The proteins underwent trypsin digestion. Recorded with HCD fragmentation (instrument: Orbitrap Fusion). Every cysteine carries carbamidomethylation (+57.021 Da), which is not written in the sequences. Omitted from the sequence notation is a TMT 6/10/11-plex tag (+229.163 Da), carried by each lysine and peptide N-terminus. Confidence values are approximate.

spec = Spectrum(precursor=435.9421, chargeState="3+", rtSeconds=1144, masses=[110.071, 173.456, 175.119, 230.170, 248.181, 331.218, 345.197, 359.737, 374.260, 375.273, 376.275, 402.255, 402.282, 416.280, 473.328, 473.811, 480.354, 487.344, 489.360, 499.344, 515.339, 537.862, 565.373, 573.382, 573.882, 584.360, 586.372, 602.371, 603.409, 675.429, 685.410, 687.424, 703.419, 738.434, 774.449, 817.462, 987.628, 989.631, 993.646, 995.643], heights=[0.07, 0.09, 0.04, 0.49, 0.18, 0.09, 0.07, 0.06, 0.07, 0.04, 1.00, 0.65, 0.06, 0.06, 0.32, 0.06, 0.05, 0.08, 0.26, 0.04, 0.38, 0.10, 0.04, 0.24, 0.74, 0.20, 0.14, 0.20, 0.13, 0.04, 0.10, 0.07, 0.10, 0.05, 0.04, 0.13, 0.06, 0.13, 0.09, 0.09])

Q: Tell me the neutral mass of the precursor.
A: 1304.804 Da, calculated as (m/z − 1.00728) × 3.

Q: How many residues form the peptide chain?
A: A total of 8 residues.

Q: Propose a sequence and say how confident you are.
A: TAISTNIK
P(correct): 99%

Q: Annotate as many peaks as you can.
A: y1 376.275, b2 402.255, tag ion 230.170, b3 515.339, y2 489.360, b4-18 584.360, b4 602.371, y3-17 586.372, b6 817.462, b5-18 685.410, b5 703.419, b1 331.218, a3 487.344, y4-17 687.424, a2 374.260, a5 675.429, y5-17 774.449

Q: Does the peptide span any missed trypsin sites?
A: No, none.

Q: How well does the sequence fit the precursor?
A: The deviation from the calculated m/z of 435.9429 is -1.9 ppm.